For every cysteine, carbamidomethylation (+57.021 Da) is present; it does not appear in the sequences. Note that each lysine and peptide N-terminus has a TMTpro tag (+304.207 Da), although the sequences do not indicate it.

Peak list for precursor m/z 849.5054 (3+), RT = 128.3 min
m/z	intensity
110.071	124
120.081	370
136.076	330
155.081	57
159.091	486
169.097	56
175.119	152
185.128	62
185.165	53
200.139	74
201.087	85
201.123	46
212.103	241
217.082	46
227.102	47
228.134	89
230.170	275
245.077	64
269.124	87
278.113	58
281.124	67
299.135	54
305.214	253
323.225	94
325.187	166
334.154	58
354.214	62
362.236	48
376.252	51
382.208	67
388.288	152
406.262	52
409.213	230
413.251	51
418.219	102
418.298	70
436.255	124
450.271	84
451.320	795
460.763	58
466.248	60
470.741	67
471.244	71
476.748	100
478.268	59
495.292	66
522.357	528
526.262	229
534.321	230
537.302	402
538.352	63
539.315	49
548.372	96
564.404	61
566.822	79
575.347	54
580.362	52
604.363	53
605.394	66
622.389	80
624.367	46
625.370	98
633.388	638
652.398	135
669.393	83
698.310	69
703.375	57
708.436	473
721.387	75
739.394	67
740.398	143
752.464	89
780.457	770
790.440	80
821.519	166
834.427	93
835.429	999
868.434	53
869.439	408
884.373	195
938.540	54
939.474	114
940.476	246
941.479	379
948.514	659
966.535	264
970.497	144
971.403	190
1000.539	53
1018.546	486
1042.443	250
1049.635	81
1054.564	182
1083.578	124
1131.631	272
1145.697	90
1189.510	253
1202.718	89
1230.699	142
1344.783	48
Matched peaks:
451.320	y1
522.357	y2
708.436	y3
821.519	y4
1145.697	y7
1202.718	y8
436.255	b1
537.302	b2
721.387	b4
835.429	b5
948.514	b6
1344.783	b10
703.375	b4-18
269.124	int(GPN)
281.124	int(PSN-18)
299.135	int(PSN)
325.187	int(PNL)
382.208	int(LGPN)
159.091	imm(W)
305.214	cleaved tag
Match: MTPSNIAIVLGPNLLWAK
Estimated confidence: high, 99%
Mods: only the fixed ones; Molecular formula: C106[13C]14H198N24[15N]4O29S; Calculated monoisotopic mass: 2545.4951 Da; Precursor error: -0.3 ppm; Matched intensity: 34%; Cleavages seen: 11 of 17; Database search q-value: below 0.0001; Species: Mus musculus; Stretches of unproven order: P3-S4, A7-L10, P12-L14

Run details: Sample origin: Mus musculus. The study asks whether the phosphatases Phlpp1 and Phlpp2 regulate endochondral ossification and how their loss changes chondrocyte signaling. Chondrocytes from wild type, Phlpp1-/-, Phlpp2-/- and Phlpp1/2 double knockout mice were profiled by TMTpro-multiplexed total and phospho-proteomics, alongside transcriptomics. Sample conditions: material: chondrocytes; extract: total protein (unenriched); fraction: 06. Proteins were digested with trypsin. Instrument used: Orbitrap Fusion Lumos.